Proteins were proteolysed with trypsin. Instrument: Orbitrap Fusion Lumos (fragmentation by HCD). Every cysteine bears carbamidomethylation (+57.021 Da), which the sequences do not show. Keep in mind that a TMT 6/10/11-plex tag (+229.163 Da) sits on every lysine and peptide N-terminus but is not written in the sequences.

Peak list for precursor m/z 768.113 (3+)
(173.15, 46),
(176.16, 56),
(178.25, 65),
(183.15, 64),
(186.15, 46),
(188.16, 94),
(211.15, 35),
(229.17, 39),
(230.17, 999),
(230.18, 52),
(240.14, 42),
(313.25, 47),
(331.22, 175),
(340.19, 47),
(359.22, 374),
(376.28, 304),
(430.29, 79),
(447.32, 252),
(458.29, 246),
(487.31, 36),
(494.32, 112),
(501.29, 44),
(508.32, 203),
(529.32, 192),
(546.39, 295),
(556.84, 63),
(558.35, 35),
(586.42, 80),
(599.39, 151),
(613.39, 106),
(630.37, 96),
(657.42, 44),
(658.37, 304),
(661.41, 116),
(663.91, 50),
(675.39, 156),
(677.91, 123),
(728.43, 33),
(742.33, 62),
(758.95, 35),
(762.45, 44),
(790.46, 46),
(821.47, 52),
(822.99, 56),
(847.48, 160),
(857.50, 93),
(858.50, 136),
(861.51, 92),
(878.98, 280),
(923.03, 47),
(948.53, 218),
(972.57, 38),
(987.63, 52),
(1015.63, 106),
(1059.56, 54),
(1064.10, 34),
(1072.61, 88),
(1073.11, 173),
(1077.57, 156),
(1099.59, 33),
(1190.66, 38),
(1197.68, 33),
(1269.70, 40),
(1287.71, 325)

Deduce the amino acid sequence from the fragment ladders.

At charge 3+, a precursor m/z of 768.113 gives a neutral mass of 2301.317 Da.

y fragments, read from the C-terminus, starting with one water and one proton (19.018):
y1 376.28: +357.26 = K(+229.16)
y2 447.32: +71.04 = A
y3 546.39: +99.07 = V
y4 661.41: +115.02 = D
y5 790.46: +129.05 = E
y6 847.48: +57.02 = G
y7 948.53: +101.05 = T
y8 1077.57: +129.04 = E
y9 1190.66: +113.09 = L/I
y10 1287.71: +97.05 = P
From the last y ion to the intact peptide (MH+): 1014.61 = residues not identified by this step

The b series is read from the N-terminus and starts from a proton (1.007):
b1 359.22: +358.21 = E with the terminal +229.16
b2 458.29: +99.07 = V
b3 529.32: +71.03 = A
b4 658.37: +129.05 = a mass that would fit E
b5 1015.63: +357.26 = K(+229.16)

Sequence with mass gaps: EVA[129.05]KPLETGEDVAK. Read L as L or I.

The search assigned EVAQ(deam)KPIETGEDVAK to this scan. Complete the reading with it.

The gap of 129.05 is Q(deam), calculated 129.043.
Its calculated mass is 2301.304 Da, and the precursor gives 2301.317.

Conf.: 99%
Peak labels: 183.15 int PI-CO, 211.15 int PI, 230.17 tag ion, 331.22 a1, 340.19 int PIE, 359.22 b1, 376.28 y1, 430.29 a2, 447.32 y2, 458.29 b2, 487.31 int Q(deam)K, 508.32 b5++, 529.32 b3, 546.39 y3, 556.84 b6++, 558.35 int AQ(deam)K, 613.39 b7++, 630.37 a4, 657.42 int VAQ(deam)K, 658.37 b4, 661.41 y4, 677.91 b8++, 728.43 b9++, 762.45 precursor-NH3+++, 790.46 y5, 821.47 b11++, 822.99 y11++, 847.48 y6, 878.98 b12++, 923.03 y13++, 948.53 y7, 972.57 y14++, 987.63 a5, 1015.63 b5, 1059.56 y8-H2O, 1077.57 y8, 1190.66 y9, 1269.70 y10-H2O, 1287.71 y10